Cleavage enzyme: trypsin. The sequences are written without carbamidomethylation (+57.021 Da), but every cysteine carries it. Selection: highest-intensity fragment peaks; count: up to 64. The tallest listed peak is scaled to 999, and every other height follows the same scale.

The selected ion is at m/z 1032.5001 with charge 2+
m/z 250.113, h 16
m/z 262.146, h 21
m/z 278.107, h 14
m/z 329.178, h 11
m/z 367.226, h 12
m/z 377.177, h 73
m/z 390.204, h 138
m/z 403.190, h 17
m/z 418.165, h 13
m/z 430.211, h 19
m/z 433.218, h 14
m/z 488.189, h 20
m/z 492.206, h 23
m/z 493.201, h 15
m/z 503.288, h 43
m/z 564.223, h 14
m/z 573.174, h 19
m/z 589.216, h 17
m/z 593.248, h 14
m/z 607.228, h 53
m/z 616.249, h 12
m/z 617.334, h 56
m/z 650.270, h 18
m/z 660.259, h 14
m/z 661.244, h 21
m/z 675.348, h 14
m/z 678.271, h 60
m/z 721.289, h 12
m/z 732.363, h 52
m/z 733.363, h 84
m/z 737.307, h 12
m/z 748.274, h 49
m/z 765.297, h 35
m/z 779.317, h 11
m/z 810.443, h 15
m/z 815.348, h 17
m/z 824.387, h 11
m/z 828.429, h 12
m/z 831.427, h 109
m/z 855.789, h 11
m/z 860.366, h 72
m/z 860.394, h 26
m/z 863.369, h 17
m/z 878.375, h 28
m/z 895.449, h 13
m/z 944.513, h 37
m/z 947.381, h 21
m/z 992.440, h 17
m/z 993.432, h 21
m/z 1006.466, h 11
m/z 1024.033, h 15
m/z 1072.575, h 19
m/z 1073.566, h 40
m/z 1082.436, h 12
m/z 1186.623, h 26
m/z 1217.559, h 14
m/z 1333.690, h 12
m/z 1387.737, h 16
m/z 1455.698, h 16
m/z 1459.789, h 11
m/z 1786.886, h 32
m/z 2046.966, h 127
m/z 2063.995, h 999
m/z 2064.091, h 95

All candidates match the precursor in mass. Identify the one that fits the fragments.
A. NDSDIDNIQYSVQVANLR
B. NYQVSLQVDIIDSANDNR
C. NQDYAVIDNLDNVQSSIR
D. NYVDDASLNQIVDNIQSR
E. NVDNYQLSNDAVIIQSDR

Answer: D
Matched b and y ions stand at 1 for A, 1 for B, 0 for C, 17 for D and 1 for E.

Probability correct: 99%
Assignments:
y2+ 262.146
y3+ 390.204
y4+ 503.288
y5+ 617.334
y6+ 732.363
y7+ 831.427
y8+ 944.513
y9+ 1072.575
y10+ 1186.623
y16+ 1786.886
b2+ 278.107
b3+ 377.177
b4+ 492.206
b5+ 607.228
b6+ 678.271
b7+ 765.297
b8+ 878.375
b9+ 992.440
b5-H2O+ 589.216
b6-H2O+ 660.259
b6-NH3+ 661.244
b7-NH3+ 748.274
b8-H2O+ 860.366
a2+ 250.113
a6+ 650.270
a7+ 737.307
parent+ 2063.995
int IQS 329.178